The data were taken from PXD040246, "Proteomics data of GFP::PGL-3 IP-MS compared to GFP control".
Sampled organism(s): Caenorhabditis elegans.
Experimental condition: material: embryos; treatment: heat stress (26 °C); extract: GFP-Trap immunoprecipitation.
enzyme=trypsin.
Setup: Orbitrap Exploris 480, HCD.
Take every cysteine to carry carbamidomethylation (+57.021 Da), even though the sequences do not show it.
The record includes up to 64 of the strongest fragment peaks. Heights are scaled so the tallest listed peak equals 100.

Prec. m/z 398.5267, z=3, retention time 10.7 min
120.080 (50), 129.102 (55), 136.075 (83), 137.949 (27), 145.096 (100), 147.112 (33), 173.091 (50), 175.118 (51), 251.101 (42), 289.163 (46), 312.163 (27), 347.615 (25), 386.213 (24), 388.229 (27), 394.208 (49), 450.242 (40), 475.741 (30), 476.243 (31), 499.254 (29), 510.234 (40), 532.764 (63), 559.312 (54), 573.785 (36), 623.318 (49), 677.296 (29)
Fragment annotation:
ion	m/z
immonium Y	136.075
y1	175.118
y2	289.163
y3	388.229
y6++	394.208
y7++	475.741
y7++ isotope	476.243
y4-NH3	499.254
b8++	510.234
y8++	532.764
Best candidate: ENYRDQVNR
Probability correct: 99%
Elemental formula: C48H76N18O18 | Calculated mass: 1192.5585 Da | Error: -0.2 ppm | Intensity explained: 41% | Backbone bonds with an ion: 6 of 8 | Organism: Caenorhabditis elegans | Precursor neutral mass: 1192.558 Da